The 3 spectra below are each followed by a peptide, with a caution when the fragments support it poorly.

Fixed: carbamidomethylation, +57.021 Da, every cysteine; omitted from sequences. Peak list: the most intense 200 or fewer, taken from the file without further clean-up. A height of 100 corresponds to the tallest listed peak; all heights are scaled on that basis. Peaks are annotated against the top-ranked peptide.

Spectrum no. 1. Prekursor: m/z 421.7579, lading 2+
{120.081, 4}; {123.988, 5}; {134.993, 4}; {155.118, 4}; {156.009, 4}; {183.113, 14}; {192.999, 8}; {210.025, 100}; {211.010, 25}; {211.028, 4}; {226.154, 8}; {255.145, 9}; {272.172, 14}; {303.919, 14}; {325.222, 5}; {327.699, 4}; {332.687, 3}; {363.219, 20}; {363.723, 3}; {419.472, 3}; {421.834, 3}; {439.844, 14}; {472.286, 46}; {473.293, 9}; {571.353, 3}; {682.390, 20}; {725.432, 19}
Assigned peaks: y2 = 272.172, b4 = 472.286, b5 = 571.353, y2-NH3 = 255.145, b4 isotope = 473.293
Peptide call: LEKTVPR
Confidence: low
Runners-up: VATVSLPR (very low)

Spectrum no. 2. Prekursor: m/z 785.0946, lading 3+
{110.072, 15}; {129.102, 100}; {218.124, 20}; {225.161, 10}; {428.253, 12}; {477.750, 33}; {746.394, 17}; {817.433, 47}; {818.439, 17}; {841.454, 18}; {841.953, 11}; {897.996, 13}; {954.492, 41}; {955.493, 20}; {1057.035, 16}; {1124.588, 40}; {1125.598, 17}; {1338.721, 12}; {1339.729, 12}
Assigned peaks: y6 = 746.394, y7 = 817.433, y8 = 954.492, y8++ = 477.750, y10 = 1124.588, y12 = 1338.721, y15++ = 841.454, y16++ = 897.996, b4 = 428.253, b2-NH3 = 225.161, imm(H) = 110.072, y7 isotope = 818.439, y15++ isotope = 841.953, y8 isotope = 955.493, y10 isotope = 1125.598, y12 isotope = 1339.729
Peptide call: KLADMLTEITLGLHACLQLGR
Confidence: fairly high
Monoisotopic mass: 2352.2658 Da

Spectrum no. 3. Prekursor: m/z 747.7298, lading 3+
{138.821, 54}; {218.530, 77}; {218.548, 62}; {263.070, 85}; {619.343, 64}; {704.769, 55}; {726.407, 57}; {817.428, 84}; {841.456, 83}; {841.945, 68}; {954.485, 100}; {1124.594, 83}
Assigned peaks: y7 = 817.428, y8 = 954.485, y10 = 1124.594, y11++ = 619.343, y13++ = 726.407, y15++ = 841.456, int(DM(+15.99)) = 263.070
Peptide call: LADM(+15.99)LTEITLGLHACLQLGR
Confidence: fairly high
Monoisotopic mass: 2240.1657 Da

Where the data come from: Organism(s): Homo sapiens. Identification of proteins interacting with NUP153 using FLAG affinity purification from HEK293T cells expressing FLAG-tagged NUP153, followed by LC-MS/MS. A mock or FLAG control pulldown is used to distinguish specific interactors. The proteins underwent trypsin digestion. Mass spectrometer used: Q Exactive.